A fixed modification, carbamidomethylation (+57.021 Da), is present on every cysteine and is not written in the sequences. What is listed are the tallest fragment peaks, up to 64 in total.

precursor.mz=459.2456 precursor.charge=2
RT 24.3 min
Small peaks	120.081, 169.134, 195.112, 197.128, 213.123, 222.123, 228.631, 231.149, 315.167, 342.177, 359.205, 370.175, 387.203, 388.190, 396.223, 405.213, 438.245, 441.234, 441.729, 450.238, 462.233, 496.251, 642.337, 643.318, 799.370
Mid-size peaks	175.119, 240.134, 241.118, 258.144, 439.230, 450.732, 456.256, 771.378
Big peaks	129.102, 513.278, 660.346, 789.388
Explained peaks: 175.119 y1 | 359.205 y3 | 456.256 y4 | 228.631 y4++ | 513.278 y5 | 660.346 y6 | 789.388 y7 | 258.144 b2 | 405.213 b3 | 462.233 b4 | 342.177 y3-NH3 | 438.245 y4-H2O | 439.230 y4-NH3 | 496.251 y5-NH3 | 642.337 y6-H2O | 643.318 y6-NH3 | 771.378 y7-H2O | 240.134 b2-H2O | 241.118 b2-NH3 | 387.203 b3-H2O | 388.190 b3-NH3 | 450.238 parent-H2O++ | 450.732 parent-NH3++ | 195.112 internal-PP | 120.081 immonium F
Best hit: KEFGPPSR, 0.99
Modified residues: none
Molecular formula: C41H64N12O12
Error: -0.0 ppm
Cleavages seen: 6 of 7
Precursor neutral mass: 916.477 Da
Order taken from the database: P6-S7

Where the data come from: The sample material stems from Homo sapiens. Digestion: trypsin. How were the ions fragmented? By HCD.